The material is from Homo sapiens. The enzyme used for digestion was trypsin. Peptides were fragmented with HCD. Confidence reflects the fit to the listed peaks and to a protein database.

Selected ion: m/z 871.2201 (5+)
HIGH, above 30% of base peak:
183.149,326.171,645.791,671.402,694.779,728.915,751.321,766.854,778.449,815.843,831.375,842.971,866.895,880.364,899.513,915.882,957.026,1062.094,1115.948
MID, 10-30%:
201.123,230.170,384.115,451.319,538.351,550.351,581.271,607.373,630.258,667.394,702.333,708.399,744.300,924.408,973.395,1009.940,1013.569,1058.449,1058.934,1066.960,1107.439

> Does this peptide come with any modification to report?
Yes, the following: a TMTpro tag on the N-terminus, phosphorylation on S5, a TMTpro tag on K26 and a TMTpro tag on K29.

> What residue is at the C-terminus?
K = lysine.

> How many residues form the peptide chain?
29 amino acid residues.

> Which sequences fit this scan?
1. (+304.21)-EREES(+79.97)EDELEEANGNNPIDIEVDQNK(+304.21)ESK(+304.21) (secure)

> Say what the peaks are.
[(326.171, "int PID"), (451.319, "y1"), (538.351, "y2"), (550.351, "y4²⁺"), (581.271, "b7-H3PO4²⁺"), (607.373, "y5²⁺"), (630.258, "b7²⁺"), (645.791, "b8-H3PO4²⁺"), (667.394, "y3"), (671.402, "y6²⁺"), (694.779, "b8²⁺"), (702.333, "b9-H3PO4²⁺"), (708.399, "y13³⁺"), (728.915, "y7²⁺"), (751.321, "b9²⁺"), (766.854, "b10-H3PO4²⁺"), (778.449, "y8²⁺"), (815.843, "b10²⁺"), (831.375, "b11-H3PO4²⁺"), (842.971, "y9²⁺"), (866.895, "b12-H3PO4²⁺"), (880.364, "b11²⁺"), (899.513, "y10²⁺"), (915.882, "b12²⁺"), (957.026, "y11²⁺"), (1013.569, "y12²⁺"), (1062.094, "y13²⁺")]

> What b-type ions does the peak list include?
b7, b8, b9, b10, b11 and b12.